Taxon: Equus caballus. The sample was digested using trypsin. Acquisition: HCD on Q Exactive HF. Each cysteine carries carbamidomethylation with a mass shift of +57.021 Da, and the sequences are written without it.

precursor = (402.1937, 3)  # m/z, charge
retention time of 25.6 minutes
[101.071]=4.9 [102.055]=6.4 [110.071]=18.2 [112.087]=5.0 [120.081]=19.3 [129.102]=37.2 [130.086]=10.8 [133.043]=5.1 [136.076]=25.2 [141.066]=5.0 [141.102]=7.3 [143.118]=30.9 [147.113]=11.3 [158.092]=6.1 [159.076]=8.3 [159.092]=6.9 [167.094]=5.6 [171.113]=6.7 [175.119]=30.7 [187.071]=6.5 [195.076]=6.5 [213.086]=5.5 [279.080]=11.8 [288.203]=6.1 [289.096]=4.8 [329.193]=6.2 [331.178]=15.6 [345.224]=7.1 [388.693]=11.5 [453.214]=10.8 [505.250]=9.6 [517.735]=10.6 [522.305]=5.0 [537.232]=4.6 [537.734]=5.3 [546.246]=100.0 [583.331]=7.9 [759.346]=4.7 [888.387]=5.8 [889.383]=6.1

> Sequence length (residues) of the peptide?
It has 10 residues.

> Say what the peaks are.
546.246 = y9++, 143.118 = a2, 175.119 = y1, 331.178 = y5++, 388.693 = y6++, 453.214 = y7++, 517.735 = y8++, 505.250 = y4, 159.076 = int GE-CO, 159.092 = Imm-W, 171.113 = b2, 187.071 = int GE, 102.055 = Imm-E, 889.383 = y7-NH3 M+1, 158.092 = y1-NH3, 888.387 = y7-NH3, 537.734 = y9-NH3++, 112.087 = Imm-R-NH3, 759.346 = y6-NH3

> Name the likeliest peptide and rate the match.
IGEEDRGSWR
Assignment confidence: almost certain, 99%

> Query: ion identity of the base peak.
It is y9++ at m/z 546.246: the last 9 residues (GEEDRGSWR), charge 2+.

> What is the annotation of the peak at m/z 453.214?
The ion y7++ accounts for m/z 453.214: the last 7 residues (EDRGSWR), charge 2+.

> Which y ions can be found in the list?
y1, y4, y5, y6, y7, y8 and y9.

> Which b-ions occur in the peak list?
b2.